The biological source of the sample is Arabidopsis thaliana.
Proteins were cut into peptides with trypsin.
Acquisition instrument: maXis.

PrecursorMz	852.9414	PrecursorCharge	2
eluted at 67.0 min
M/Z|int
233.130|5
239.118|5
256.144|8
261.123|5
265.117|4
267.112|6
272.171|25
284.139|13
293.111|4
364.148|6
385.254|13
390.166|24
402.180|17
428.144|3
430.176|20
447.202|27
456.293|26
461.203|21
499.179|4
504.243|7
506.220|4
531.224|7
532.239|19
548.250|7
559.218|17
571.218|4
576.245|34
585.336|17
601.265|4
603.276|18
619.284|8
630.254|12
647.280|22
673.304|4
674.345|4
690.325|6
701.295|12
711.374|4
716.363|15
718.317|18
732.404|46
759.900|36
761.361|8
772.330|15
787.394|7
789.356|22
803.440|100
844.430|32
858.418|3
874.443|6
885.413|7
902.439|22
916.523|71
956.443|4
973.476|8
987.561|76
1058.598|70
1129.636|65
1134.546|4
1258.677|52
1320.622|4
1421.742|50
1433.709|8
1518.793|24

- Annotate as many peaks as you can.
  272.17 -> y2 +PR | 385.25 -> y3 +I | 456.29 -> y4 +A | 585.34 -> y5 +E | 732.40 -> y6 +F | 803.44 -> y7 +A | 916.52 -> y8 +I | 987.56 -> y9 +A | 1058.60 -> y10 +A | 1129.64 -> y11 +A | 1258.68 -> y12 +E | 1421.74 -> y13 +Y | 711.37 -> y13^2+ | 1518.79 -> y14 +P | 759.90 -> y14^2+ | 284.14 -> b2 +WP | 447.20 -> b3 +Y | 576.25 -> b4 +E | 647.28 -> b5 +A | 718.32 -> b6 +A | 789.36 -> b7 +A | 902.44 -> b8 +I | 973.48 -> b9 +A | 1320.62 -> b12 +FEA | 1433.71 -> b13 +I | 256.14 -> a2 | 548.25 -> a4 | 619.28 -> a5 | 690.33 -> a6 | 761.36 -> a7 | 874.44 -> a8 | 844.43 -> precursor-NH3^2+ | 233.13 -> PY-CO internal | 261.12 -> PY internal | 265.12 -> YE-CO internal | 293.11 -> YE internal | 364.15 -> YEA internal | 390.17 -> PYE internal | 461.20 -> PYEA internal | 532.24 -> PYEAA internal | 603.28 -> PYEAAA internal

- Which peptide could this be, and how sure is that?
  WPYEAAAIAFEAIPR
Certainty: 99%
Could also be: none

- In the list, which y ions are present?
  y2, y3, y4, y5, y6, y7, y8, y9, y10, y11, y12, y13 and y14.

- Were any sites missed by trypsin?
  No, none.